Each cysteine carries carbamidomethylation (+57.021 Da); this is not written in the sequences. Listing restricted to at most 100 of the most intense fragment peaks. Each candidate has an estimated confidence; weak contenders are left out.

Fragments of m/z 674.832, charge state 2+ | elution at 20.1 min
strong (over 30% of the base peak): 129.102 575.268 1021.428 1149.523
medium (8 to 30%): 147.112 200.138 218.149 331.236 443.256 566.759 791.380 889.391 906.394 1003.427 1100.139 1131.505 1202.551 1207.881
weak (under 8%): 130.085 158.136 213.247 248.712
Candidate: AKKDDTDDEIAK
How sure: very high
Other candidates: n/a
Modifications: none
Elemental formula: C55H93N15O24
Calculated mass: 1347.6518 Da
Matched intensity: 92%
Bonds covered: 8 of 11
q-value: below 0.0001
Neutral mass: 1347.649 Da
Order taken from the database: A1-K2, T6-D8
Assignments: 129.102 -> y1-H2O, 130.085 -> y1-NH3, 147.112 -> y1, 200.138 -> b2, 218.149 -> y2, 331.236 -> y3, 443.256 -> b4, 566.759 -> y10-NH3++, 575.268 -> y10++, 791.380 -> y7, 889.391 -> b8, 906.394 -> y8, 1003.427 -> y9-H2O, 1021.428 -> y9, 1131.505 -> b10, 1149.523 -> y10, 1202.551 -> b11

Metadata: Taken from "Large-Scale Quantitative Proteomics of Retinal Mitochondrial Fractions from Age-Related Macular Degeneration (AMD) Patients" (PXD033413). Organism(s): Homo sapiens. Recorded for this sample: material: retinal pigment epithelium, organelle-enriched fraction; clinical group: no AMD (Minnesota Grading System stage 1). Proteins were cut into peptides with trypsin. The mass spectrometer was Orbitrap Fusion Lumos.